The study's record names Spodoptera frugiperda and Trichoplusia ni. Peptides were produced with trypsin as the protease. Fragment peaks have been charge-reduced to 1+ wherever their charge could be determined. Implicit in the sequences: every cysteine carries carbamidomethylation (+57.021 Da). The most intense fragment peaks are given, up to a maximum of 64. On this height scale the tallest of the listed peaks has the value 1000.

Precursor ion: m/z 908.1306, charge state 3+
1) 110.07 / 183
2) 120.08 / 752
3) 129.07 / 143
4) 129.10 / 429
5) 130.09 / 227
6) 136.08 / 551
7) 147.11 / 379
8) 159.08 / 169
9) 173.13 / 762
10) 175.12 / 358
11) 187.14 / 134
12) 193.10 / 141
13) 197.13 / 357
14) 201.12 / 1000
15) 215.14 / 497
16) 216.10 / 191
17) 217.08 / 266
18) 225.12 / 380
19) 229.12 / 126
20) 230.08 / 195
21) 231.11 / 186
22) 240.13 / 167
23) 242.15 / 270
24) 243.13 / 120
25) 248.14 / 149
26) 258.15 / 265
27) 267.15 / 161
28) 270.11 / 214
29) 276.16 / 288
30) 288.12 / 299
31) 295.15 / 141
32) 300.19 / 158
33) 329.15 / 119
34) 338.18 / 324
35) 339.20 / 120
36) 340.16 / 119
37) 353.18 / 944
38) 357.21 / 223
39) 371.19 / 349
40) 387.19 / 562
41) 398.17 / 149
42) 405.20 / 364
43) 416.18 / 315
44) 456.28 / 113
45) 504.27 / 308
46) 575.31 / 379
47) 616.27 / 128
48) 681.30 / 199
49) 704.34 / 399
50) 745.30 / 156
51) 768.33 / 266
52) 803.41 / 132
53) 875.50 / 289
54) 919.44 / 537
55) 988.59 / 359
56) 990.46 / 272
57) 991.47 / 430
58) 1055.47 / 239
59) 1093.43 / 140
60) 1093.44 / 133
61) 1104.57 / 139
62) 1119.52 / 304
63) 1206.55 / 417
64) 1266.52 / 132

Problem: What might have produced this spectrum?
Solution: SLVGVQKYIQATDLSEASQEAVEEK
Confidence: secure

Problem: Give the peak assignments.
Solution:
147.11  y1+ +K
276.16  y2+ +E
405.20  y3+ +E
504.27  y4+ +V
575.31  y5+ +A
919.44  y8+ +SQE
1119.52  y10+ +EA
1206.55  y11+ +S
201.12  b2+ +SL
300.19  b3+ +V
357.21  b4+ +G
456.28  b5+ +V
875.50  b8+ +QKY
988.59  b9+ +I
129.10  y1-H2O+
130.09  y1-NH3+
258.15  y2-H2O+
387.19  y3-H2O+
339.20  b4-H2O+
173.13  a2+
159.08  AS internal
216.10  SQ internal
217.08  TD internal
229.12  DL internal
242.15  IQ internal
270.11  ATD-H2O internal
288.12  ATD internal
329.15  QEA internal
416.18  QATD internal
136.08  imm(Y)

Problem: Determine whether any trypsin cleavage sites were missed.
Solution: 1 missed, following K7.

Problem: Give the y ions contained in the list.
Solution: y1, y2, y3, y4, y5, y8, y10 and y11.

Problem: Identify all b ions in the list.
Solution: b2, b3, b4, b5, b8 and b9.

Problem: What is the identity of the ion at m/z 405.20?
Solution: The identity of the m/z 405.20 peak is y3+: the last 3 residues (EEK), charge 1+.